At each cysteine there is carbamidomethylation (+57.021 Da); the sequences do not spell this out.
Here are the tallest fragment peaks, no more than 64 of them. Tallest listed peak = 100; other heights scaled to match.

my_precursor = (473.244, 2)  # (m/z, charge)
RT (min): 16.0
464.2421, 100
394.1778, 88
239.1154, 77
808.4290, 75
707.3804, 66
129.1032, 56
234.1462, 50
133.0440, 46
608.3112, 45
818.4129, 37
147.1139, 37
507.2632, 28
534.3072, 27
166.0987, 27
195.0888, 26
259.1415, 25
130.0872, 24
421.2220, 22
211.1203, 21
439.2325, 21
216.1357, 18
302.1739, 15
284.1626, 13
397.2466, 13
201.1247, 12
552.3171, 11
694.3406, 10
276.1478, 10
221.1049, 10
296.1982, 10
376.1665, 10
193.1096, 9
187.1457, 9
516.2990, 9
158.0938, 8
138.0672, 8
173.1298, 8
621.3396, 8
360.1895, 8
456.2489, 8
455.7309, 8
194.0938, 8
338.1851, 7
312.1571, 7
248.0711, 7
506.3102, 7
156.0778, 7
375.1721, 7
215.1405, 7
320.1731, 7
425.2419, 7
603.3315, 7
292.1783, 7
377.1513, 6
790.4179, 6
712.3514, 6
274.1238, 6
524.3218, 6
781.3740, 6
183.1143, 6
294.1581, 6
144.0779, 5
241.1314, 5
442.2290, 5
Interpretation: HTVTICSK (0.99)
Molecular formula: C39H68N12O13S
Theoretical neutral mass: 944.4750 Da
Intensity explained: 77%
Bond coverage: 7 of 7
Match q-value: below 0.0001
From protein: Coatomer subunit alpha (LOC113495443, A0A7E5VNQ1)
Position in protein: 514-521
Observed mass: 944.473 Da
Residues whose order the peaks leave open: none
Fragment assignments:
464.2421, 100 (parent-H2O 2+)
394.1778, 88 (y3)
239.1154, 77 (b2)
808.4290, 75 (y7)
707.3804, 66 (y6)
129.1032, 56 (y1-H2O)
234.1462, 50 (y2)
133.0440, 46 (immonium C(cam))
608.3112, 45 (y5)
818.4129, 37 (unassigned)
147.1139, 37 (y1)
507.2632, 28 (y4)
534.3072, 27 (b5-H2O)
166.0987, 27 (unassigned)
195.0888, 26 (unassigned)
259.1415, 25 (unassigned)
130.0872, 24 (y1-NH3)
421.2220, 22 (b4-H2O)
211.1203, 21 (a2)
439.2325, 21 (b4)
216.1357, 18 (y2-H2O)
302.1739, 15 (internal TVT)
284.1626, 13 (internal TVT-H2O)
397.2466, 13 (unassigned)
201.1247, 12 (internal TV)
552.3171, 11 (b5)
694.3406, 10 (b6-H2O)
276.1478, 10 (unassigned)
221.1049, 10 (b2-H2O)
296.1982, 10 (unassigned)
376.1665, 10 (y3-H2O)
193.1096, 9 (unassigned)
187.1457, 9 (internal TI-CO)
516.2990, 9 (unassigned)
158.0938, 8 (unassigned)
138.0672, 8 (unassigned)
173.1298, 8 (internal TV-CO)
621.3396, 8 (unassigned)
360.1895, 8 (unassigned)
456.2489, 8 (unassigned)
455.7309, 8 (unassigned)
194.0938, 8 (unassigned)
338.1851, 7 (b3)
312.1571, 7 (unassigned)
248.0711, 7 (internal CS)
506.3102, 7 (unassigned)
156.0778, 7 (unassigned)
375.1721, 7 (internal TIC)
215.1405, 7 (internal TI)
320.1731, 7 (b3-H2O)
425.2419, 7 (unassigned)
603.3315, 7 (unassigned)
292.1783, 7 (unassigned)
377.1513, 6 (y3-NH3)
790.4179, 6 (y7-H2O)
712.3514, 6 (b6)
274.1238, 6 (internal IC)
524.3218, 6 (a5)
781.3740, 6 (b7-H2O)
183.1143, 6 (internal TV-H2O)
294.1581, 6 (unassigned)
144.0779, 5 (unassigned)
241.1314, 5 (unassigned)
442.2290, 5 (unassigned)

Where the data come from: The sample was obtained from Trichoplusia ni. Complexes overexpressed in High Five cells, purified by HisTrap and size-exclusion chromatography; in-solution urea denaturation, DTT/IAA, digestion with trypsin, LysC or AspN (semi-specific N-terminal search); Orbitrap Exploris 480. Recorded for this sample: strain: High Five cells; material: purified recombinant human UBR4/KCMF1/CALM1 complex with copurified insect proteins; extract: HisTrap affinity and size-exclusion purification. Proteolytic enzyme: trypsin. The peptide ions were fragmented by HCD; the mass spectrometer was Orbitrap Exploris 480.